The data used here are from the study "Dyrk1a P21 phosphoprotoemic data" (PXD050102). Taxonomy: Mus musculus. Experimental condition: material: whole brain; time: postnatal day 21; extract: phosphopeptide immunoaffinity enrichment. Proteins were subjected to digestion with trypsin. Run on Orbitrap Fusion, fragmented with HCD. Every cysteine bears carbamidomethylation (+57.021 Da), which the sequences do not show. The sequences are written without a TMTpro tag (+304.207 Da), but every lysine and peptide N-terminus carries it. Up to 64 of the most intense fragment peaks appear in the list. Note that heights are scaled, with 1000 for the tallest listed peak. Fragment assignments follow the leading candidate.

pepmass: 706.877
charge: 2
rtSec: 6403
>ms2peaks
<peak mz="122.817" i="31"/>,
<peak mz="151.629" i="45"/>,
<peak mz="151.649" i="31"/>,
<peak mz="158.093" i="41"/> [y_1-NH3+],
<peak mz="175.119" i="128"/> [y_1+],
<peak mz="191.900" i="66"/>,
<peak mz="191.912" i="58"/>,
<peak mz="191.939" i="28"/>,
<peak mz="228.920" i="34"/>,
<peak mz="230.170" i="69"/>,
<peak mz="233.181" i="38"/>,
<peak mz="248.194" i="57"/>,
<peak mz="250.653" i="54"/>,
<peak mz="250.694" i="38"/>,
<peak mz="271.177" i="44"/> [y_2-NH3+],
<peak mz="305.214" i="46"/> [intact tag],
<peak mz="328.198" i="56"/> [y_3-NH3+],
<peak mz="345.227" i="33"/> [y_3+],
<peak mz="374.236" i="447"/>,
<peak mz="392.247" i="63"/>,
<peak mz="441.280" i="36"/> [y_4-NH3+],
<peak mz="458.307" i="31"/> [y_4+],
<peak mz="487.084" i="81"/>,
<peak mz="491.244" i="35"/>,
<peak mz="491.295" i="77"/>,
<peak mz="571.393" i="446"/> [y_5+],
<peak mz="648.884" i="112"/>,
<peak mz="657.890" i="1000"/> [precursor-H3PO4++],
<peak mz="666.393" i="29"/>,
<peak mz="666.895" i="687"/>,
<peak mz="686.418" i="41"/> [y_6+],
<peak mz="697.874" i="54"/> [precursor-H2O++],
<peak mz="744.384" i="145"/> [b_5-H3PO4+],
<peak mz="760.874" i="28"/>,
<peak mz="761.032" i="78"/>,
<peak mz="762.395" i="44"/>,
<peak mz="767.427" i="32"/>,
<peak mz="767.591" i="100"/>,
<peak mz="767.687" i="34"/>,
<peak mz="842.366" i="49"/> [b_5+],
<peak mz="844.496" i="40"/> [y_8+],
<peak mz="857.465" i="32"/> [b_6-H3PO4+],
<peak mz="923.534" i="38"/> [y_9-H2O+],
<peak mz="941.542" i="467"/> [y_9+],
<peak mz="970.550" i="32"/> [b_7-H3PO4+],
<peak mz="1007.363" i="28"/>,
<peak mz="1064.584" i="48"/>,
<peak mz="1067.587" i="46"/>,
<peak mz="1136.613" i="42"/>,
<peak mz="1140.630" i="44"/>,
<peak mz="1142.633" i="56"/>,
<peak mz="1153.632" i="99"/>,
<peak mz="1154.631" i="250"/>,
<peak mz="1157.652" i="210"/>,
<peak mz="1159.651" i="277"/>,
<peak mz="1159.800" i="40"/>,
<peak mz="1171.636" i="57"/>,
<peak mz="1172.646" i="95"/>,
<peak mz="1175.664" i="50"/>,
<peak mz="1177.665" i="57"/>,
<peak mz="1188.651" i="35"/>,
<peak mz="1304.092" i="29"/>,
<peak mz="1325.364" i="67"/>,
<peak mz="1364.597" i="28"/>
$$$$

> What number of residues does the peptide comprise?
Its length is 10 residues.

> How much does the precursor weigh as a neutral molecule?
1411.739 Da = 2 × (m/z − 1.00728).

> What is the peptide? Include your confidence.
S(+79.97)PSADLLGLR - 99%

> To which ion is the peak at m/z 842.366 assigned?
At m/z 842.366 the ion is b_5+, which denotes the first 5 residues (SPSAD), charge 1+.

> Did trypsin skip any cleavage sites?
No site was missed.

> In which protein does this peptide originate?
AP-2 complex subunit alpha-1 (Ap2a1, P17426), residues 655 to 664.

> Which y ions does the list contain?
y1, y3, y4, y5, y6, y8 and y9.